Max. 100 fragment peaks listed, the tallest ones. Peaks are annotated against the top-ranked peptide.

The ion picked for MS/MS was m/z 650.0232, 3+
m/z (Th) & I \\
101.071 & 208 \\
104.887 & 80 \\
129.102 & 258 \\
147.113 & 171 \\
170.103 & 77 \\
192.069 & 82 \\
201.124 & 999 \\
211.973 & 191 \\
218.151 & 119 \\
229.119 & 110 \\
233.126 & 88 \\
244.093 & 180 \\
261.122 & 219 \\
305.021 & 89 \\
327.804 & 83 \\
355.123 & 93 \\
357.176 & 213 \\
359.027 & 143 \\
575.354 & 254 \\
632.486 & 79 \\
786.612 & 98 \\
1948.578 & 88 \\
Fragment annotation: immonium Q = 101.071, y1-H2O = 129.102, y1 = 147.113, a2 = 201.124, y2 = 218.151, b2 = 229.119, internal-NE = 244.093, b3 = 357.176, y5 = 575.354
Sequences that fit:
1. DLQNELIQQYKPFIAK | 90%
Error: +0.6 ppm
Bonds covered: 5 of 15
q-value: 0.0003
Organism: Bacillus subtilis
Measured neutral mass: 1947.048 Da
Order not shown by the fragments: D1-L2, N4-K11, P12-I14

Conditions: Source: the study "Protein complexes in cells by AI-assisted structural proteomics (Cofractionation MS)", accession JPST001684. The sample was prepared from Bacillus subtilis subsp. subtilis str. 168. Sample details: strain: 168. Protease used: trypsin. Analysis was carried out on Q Exactive.